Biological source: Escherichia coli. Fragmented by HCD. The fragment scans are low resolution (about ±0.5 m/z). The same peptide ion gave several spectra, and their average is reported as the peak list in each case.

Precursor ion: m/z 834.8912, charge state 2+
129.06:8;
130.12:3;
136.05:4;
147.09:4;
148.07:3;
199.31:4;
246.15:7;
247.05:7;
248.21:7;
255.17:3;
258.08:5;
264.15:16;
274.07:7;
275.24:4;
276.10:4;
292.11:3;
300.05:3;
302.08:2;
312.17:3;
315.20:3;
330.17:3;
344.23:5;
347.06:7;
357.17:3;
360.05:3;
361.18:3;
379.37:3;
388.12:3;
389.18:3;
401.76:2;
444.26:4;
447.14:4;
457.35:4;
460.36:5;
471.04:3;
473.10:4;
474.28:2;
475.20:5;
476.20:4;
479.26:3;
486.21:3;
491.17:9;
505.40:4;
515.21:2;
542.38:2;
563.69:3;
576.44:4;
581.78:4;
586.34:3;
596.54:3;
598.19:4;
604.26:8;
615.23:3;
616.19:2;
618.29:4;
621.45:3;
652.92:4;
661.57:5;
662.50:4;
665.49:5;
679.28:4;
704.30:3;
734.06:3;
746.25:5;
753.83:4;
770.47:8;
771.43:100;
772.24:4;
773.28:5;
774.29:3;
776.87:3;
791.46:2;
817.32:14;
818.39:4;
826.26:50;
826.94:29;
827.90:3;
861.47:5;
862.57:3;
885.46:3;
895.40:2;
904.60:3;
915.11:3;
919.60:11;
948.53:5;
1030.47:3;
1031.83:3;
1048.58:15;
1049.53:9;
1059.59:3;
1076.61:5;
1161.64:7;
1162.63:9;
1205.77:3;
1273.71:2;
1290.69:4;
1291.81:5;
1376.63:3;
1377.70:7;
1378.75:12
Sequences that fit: {"QYSELEEEWKAEK": "firm, 99%"}
Modifications: none; Formula: C74H109N17O27; Cleavages seen: 6 of 12; Order not fixed by the main ion series: Q1-Y2, E7-E12
What each peak is: 136.05 Imm-Y, 147.09 y1, 264.15 a2, 292.11 b2, 330.17 y3-NH3, 457.35 y4-H2O, 491.17 b4-NH3, 604.26 b5-NH3, 621.45 b5, 826.26 p-H2O 2+, 861.47 b7-H2O, 862.57 b7-H2O isotope, 919.60 y7, 1030.47 y8-H2O, 1048.58 y8, 1049.53 y8 isotope, 1161.64 y9, 1290.69 y10, 1376.63 b11-NH3, 1377.70 y11